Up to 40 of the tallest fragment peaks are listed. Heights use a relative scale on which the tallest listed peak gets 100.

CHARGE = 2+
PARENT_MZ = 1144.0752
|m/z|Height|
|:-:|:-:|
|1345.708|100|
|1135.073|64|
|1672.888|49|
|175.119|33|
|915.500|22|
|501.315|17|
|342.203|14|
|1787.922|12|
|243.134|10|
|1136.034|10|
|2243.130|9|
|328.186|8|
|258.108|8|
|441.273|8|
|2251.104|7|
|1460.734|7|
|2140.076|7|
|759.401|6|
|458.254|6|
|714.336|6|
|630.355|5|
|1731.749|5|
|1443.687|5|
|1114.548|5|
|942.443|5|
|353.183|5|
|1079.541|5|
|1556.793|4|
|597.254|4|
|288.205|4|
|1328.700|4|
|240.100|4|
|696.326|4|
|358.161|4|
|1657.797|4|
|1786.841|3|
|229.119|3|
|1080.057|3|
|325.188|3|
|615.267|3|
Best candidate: EQLEDVLDTLTDREENVLR, probability 0.99
Modifications: none
Chemical formula: C95H159N27O38
Monoisotopic mass: 2286.1339 Da
Precursor mass error: +0.8 ppm
Order taken from the database: E1-Q2, L3-E4, T9-D12, N16-V17
Annotation: {"175.119": "y1", "229.119": "LD internal", "240.100": "b2-H2O", "243.134": "LE internal", "258.108": "b2", "288.205": "y2", "328.186": "DVL internal", "353.183": "b3-H2O", "358.161": "LED internal", "501.315": "y4", "597.254": "b5-H2O", "615.267": "b5", "630.355": "y5", "696.326": "b6-H2O", "714.336": "b6", "759.401": "y6", "915.500": "y7", "942.443": "b8", "1114.548": "y9-NH3", "1135.073": "precursor-H2O²⁺", "1345.708": "y11", "1460.734": "y12", "1556.793": "y13-NH3", "1657.797": "b14", "1672.888": "y14", "1786.841": "b15", "1787.922": "y15", "2140.076": "y18-H2O"}

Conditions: Taxon: Bacillus subtilis subsp. subtilis str. 168. Conditions of this sample: strain: 168. Digestion protease: trypsin. MS/MS acquired on Q Exactive.